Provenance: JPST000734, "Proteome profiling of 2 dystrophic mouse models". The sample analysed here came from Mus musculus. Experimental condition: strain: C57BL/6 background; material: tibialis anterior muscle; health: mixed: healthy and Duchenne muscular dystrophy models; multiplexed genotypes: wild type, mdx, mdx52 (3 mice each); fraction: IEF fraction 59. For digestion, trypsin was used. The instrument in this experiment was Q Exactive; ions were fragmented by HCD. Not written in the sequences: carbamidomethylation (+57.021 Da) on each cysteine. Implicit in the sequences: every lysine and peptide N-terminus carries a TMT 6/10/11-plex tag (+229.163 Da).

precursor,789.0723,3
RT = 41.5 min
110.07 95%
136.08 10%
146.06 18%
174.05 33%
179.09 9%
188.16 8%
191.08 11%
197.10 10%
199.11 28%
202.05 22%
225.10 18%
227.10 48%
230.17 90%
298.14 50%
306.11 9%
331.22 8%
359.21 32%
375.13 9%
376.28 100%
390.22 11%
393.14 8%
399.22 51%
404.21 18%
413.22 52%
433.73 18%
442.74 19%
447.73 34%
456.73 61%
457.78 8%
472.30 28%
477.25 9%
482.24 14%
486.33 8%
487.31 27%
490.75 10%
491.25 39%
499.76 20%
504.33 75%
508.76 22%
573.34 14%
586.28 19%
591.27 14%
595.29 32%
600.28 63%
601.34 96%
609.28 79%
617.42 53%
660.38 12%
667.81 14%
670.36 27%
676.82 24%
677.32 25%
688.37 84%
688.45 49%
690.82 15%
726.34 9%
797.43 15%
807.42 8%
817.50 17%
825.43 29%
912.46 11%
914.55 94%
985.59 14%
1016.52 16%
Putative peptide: ELESHSSW[Dioxidation]YAPEALQK
ID confidence: 90%
Modifications: dioxidation on W8; Elemental formula: C100[13C]8H163N23[15N]2O34; Calculated monoisotopic mass: 2364.2003 Da; Precursor error: -2.2 ppm; Cleavages seen: 14 of 15; Source protein: Stromal interaction molecule 1 (Stim1, P70302); Residues: 334-349; Neutral mass: 2364.195 Da
Explained peaks: 376.28 (y1+) | 504.33 (y2+) | 617.42 (y3+) | 688.45 (y4+) | 817.50 (y5+) | 914.55 (y6+) | 457.78 (y6++) | 985.59 (y7+) | 359.21 (b1+) | 472.30 (b2+) | 601.34 (b3+) | 688.37 (b4+) | 825.43 (b5+) | 413.22 (b5++) | 912.46 (b6+) | 456.73 (b6++) | 609.28 (b8++) | 690.82 (b9++) | 726.34 (b10++) | 486.33 (y2-H2O+) | 487.31 (y2-NH3+) | 670.36 (b4-H2O+) | 807.42 (b5-H2O+) | 404.21 (b5-H2O++) | 447.73 (b6-H2O++) | 491.25 (b7-H2O++) | 600.28 (b8-H2O++) | 331.22 (a1+) | 573.34 (a3+) | 660.38 (a4+) | 797.43 (a5+) | 197.10 (internal SH-CO) | 199.11 (internal PE-CO) | 225.10 (internal SH) | 227.10 (internal PE) | 298.14 (internal APE) | 306.11 (internal SW[Dioxidation]) | 375.13 (internal SSW[Dioxidation]-H2O) | 393.14 (internal SSW[Dioxidation]) | 110.07 (imm. H) | 136.08 (imm. Y) | 230.17 (whole tag)